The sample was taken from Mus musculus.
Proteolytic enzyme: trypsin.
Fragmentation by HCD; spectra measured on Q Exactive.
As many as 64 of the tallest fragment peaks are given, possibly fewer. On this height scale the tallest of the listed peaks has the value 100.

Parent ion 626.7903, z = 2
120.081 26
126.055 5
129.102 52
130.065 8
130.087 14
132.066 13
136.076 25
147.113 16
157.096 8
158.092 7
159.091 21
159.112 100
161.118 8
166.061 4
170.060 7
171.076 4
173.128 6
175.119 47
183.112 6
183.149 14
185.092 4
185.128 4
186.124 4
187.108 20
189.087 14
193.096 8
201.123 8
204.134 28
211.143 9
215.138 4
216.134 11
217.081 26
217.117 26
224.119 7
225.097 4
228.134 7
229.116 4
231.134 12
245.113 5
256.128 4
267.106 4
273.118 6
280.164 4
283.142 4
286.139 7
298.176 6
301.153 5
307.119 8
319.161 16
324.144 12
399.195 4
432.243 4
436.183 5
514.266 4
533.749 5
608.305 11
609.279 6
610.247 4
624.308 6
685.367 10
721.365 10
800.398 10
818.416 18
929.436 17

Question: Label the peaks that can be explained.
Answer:
175.119 → y1 +R
685.367 → y5
800.398 → y6 +D
929.436 → y7 +E
533.749 → y8^2+ +H
324.144 → b2 +WH
158.092 → y1-NH3
120.081 → imm F
136.076 → imm Y
159.091 → imm W

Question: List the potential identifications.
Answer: WHEDYSLFR (very strong)

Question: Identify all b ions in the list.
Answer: b2.

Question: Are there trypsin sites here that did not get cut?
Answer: No.

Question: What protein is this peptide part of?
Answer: Ubiquitin carboxyl-terminal hydrolase 28 (Usp28, Q5I043), residues 862 to 870.

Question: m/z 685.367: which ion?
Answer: Peak m/z 685.367 -> y5: the last 5 residues (YSLFR), charge 1+.